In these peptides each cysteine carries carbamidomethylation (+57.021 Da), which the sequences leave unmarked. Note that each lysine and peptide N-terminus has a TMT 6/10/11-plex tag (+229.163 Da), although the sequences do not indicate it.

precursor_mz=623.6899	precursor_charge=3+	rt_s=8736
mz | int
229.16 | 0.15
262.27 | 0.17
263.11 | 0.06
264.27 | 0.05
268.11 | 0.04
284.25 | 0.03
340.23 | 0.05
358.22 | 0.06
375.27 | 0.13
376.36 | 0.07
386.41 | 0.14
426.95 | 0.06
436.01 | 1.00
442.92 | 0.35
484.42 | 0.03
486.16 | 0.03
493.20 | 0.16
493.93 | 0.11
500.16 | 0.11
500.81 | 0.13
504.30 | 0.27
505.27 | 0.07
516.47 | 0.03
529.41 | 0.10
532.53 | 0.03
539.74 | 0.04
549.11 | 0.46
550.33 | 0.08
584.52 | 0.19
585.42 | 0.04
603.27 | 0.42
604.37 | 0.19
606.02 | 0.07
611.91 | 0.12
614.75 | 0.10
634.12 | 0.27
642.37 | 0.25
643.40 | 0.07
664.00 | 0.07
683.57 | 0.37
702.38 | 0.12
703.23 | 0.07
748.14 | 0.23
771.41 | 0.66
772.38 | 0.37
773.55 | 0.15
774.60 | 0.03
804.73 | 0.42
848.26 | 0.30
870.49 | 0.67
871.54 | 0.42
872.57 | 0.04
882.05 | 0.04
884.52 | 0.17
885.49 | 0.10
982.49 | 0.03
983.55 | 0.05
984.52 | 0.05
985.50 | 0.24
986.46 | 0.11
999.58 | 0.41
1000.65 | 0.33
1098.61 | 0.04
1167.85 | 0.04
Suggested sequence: IDALEIDPAVVELSR - firm, 99%
Elemental formula: C80[13C]4H142N19[15N]O27 | Calculated mass: 1868.0458 Da | Bond coverage: 12 of 14 | Protein match: Methyltransferase domain-containing protein (PAPYR_4292, A0ABQ8UNI1) | Measured neutral mass: 1868.048 Da
Peak labels: 262.27 [y2], 358.22 [y3-NH3], 375.27 [y3], 386.41 [b5²⁺], 436.01 [y8²⁺], 442.92 [b6²⁺], 484.42 [y9-H2O²⁺], 486.16 [y4-H2O], 493.20 [y9²⁺], 500.16 [b7²⁺], 504.30 [y4], 505.27 [y4 iso1], 529.41 [b3], 549.11 [b8²⁺], 584.52 [b9²⁺], 603.27 [y5], 604.37 [y5 iso1], 614.75 [y11²⁺], 634.12 [b10²⁺], 642.37 [b4], 643.40 [b4 iso1], 683.57 [b11²⁺], 702.38 [y6], 703.23 [y6 iso1], 748.14 [b12²⁺], 771.41 [b5], 772.38 [b5 iso1], 804.73 [b13²⁺], 848.26 [b14²⁺], 870.49 [y8], 871.54 [y8 iso1], 884.52 [b6], 885.49 [b6 iso1], 985.50 [y9], 986.46 [y9 iso1], 999.58 [b7], 1000.65 [b7 iso1], 1098.61 [y10]

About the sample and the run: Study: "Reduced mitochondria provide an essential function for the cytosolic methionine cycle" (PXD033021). The sample was obtained from Paratrimastix pyriformis. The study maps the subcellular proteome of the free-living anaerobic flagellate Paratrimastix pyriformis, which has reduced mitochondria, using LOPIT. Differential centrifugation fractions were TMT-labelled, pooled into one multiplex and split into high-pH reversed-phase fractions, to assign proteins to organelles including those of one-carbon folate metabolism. Sample conditions: material: cells; tmt channels: differential centrifugation subcellular fractions (LOPIT). Proteins were cut into peptides with trypsin. Instrument = Orbitrap Fusion; fragmentation = CID. Expect fragment mass errors of up to 0.5 m/z.